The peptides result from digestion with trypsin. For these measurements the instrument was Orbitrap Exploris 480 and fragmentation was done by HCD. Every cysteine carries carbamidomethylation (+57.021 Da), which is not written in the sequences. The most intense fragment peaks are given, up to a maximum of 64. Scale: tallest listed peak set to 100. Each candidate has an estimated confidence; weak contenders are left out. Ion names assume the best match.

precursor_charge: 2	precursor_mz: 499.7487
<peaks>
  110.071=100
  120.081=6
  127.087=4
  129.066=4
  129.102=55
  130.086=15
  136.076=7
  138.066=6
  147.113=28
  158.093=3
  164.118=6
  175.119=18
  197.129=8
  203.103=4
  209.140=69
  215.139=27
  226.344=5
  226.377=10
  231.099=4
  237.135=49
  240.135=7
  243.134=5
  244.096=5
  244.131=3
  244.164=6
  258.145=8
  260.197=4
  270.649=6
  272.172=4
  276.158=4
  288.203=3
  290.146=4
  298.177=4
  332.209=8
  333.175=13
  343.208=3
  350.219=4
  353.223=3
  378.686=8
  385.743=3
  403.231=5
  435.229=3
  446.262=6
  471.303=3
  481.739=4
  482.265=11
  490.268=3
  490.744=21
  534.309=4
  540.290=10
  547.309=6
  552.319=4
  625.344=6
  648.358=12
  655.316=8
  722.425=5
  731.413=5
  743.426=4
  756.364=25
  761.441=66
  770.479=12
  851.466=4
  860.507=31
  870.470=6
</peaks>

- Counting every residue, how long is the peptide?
  The peptide has 8 residues.

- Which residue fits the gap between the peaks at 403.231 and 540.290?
  With a residue mass of 137.059, histidine (H) matches the gap of 137.059.

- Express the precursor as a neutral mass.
  With 1.00728 as the proton mass, (m/z − 1.00728) × 2 = 997.483 Da.

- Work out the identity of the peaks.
  - y1, 175.12
- y2, 290.15
- y3, 403.23
- y4, 540.29
- y4++, 270.65
- y5, 655.32
- y6, 756.36
- y6++, 378.69
- y7++, 435.23
- b2, 243.13
- y1-NH3, 158.09
- a2, 215.14
- precursor-H2O++, 490.74
- imm. H, 110.07

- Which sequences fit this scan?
  EITDHLDR - almost certain, 99%

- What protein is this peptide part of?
  Neurogenic locus notch homolog protein 3 (NOTCH3, Q9UM47), residues 1999 to 2006.

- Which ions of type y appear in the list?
  y1, y2, y3, y4, y5, y6 and y7.

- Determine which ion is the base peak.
  The m/z 110.071 peak is imm. H, meaning the immonium ion of histidine.

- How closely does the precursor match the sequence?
  The deviation from the calculated m/z of 499.7487 is 0.0 ppm.